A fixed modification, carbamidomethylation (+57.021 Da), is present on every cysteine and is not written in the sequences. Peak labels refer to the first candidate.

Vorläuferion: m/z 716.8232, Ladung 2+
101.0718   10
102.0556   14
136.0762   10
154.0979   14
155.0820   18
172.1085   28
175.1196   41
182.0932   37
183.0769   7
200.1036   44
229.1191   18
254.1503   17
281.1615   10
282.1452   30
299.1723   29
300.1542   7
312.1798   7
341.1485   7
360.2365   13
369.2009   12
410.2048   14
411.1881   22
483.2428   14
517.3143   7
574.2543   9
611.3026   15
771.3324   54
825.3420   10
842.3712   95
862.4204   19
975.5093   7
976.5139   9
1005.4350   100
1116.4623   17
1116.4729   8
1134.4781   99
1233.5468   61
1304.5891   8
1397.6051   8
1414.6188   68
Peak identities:
y1: 175.1196
y2: 312.1798
y3: 369.2009
y4: 483.2428
y5: 611.3026
y6: 771.3324
y7: 842.3712
y8: 1005.4350
y9: 1134.4781
y10: 1233.5468
y11: 1304.5891
b2: 200.1036
b3: 299.1723
y7-NH3: 825.3420
y9-H2O: 1116.4623
b2-H2O: 182.0932
b2-NH3: 183.0769
b3-H2O: 281.1615
b3-NH3: 282.1452
b4-H2O: 410.2048
b4-NH3: 411.1881
b5-NH3: 574.2543
a1: 101.0718
a2: 172.1085
VE internal: 229.1191
AVE internal: 300.1542
imm(E): 102.0556
imm(Y): 136.0762
Proposed peptide: QAVEYACQNGHR (almost certain, 99%)
PTMs: only the fixed ones; Formula: C58H89N21O20S; Error: +0.3 ppm; Backbone bonds with an ion: 11 of 11; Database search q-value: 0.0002

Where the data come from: Taxonomy: Streptomyces rimosus subsp. rimosus. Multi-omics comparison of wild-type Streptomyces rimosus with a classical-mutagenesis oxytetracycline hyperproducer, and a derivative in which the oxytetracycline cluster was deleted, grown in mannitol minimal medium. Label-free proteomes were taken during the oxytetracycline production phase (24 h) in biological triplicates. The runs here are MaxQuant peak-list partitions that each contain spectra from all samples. Sample conditions: material: cells. For digestion, trypsin was used. The data come from Q Exactive HF. Fragments with a clear isotope pattern were recalculated as singly charged ions.